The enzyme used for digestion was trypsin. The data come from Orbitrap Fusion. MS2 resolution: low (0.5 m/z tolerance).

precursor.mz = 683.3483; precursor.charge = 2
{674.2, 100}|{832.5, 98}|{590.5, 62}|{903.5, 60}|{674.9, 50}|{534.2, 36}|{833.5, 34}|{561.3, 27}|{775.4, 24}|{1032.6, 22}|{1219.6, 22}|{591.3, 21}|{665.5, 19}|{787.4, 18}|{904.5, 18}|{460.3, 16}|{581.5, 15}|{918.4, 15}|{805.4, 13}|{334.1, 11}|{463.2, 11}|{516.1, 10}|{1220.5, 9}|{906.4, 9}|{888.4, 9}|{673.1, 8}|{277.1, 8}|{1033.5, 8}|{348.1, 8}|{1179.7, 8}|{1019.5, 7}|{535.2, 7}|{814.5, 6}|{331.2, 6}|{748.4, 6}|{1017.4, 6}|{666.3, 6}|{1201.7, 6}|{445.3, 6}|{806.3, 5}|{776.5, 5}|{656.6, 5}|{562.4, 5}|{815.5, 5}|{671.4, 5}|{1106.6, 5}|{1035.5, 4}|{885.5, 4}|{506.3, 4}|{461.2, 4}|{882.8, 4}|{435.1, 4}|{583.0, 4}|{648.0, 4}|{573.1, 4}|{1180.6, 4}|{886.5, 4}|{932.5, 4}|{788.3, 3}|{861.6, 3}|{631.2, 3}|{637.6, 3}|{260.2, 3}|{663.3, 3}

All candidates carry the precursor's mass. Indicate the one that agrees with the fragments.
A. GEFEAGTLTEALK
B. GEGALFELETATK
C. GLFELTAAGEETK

Candidate A, GEFEAGTLTEALK.

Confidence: 0.99
Matched peaks: y2 (260.2); y3 (331.2); y4 (460.3); y5 (561.3); y7 (775.4); y8 (832.5); y9 (903.5); y10 (1032.6); y11 (1179.7); y11++ (590.5); b3 (334.1); b4 (463.2); b5 (534.2); b8 (805.4); b9 (906.4); b10 (1035.5); b11 (1106.6); b12 (1219.6); y8-H2O (814.5); y9-H2O (885.5); y11-H2O++ (581.5); b4-H2O (445.3); b5-H2O (516.1); b8-H2O (787.4); b9-H2O (888.4); b10-H2O (1017.4); b12-H2O (1201.7); a4 (435.1); a5 (506.3); y4 isotope (461.2); b5 isotope (535.2); y5 isotope (562.4); y7 isotope (776.5); b8-H2O isotope (788.3); b8 isotope (806.3); y8 isotope (833.5); y9 isotope (904.5); y10 isotope (1033.5); y11 isotope (1180.6); b12 isotope (1220.5)